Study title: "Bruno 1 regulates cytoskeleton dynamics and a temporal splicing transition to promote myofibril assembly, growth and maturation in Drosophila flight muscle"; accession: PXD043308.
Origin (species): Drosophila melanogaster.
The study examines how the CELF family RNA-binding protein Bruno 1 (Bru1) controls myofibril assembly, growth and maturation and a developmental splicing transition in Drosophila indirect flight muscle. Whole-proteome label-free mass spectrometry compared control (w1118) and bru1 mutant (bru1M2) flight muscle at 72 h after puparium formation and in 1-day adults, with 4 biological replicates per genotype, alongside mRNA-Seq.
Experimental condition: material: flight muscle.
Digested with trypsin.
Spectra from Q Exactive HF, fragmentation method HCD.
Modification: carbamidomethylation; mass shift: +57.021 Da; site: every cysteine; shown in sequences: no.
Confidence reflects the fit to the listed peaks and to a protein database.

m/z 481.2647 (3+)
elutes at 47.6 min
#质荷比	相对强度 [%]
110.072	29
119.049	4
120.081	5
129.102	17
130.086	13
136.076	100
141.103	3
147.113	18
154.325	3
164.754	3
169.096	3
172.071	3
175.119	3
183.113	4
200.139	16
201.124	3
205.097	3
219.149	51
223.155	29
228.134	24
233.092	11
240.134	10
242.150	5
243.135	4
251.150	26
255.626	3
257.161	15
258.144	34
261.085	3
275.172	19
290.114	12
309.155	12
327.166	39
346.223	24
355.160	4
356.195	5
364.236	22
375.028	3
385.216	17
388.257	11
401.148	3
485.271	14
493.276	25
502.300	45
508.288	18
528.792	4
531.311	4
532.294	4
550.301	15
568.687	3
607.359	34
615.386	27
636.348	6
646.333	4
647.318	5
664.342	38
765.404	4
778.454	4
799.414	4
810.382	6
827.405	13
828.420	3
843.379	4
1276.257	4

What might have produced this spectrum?
HILEGNYLNIQK, probability 99%

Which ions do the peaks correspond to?
ion	m/z
y_1	147.113
y_2	275.172
y_3	388.257
y_4	502.300
y_5	615.386
y_6	778.454
b_2	251.150
b_3	364.236
b_4	493.276
b_5	550.301
b_6	664.342
b_7	827.405
y_1-H2O	129.102
y_1-NH3	130.086
y_2-H2O	257.161
y_2-NH3	258.144
y_4-NH3	485.271
y_4-NH3^2	243.135
b_3-H2O	346.223
b_5-H2O	532.294
b_6-H2O	646.333
b_6-NH3	647.318
b_7-NH3	810.382
a_2	223.155
a_6	636.348
a_7	799.414
GN internal	172.071
LN-CO internal	200.139
LN internal	228.134
IQ internal	242.150
NIQ internal	356.195
imm. H	110.072
imm. Y	136.076

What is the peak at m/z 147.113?
It is y_1 at m/z 147.113: the last residue (K), charge 1+.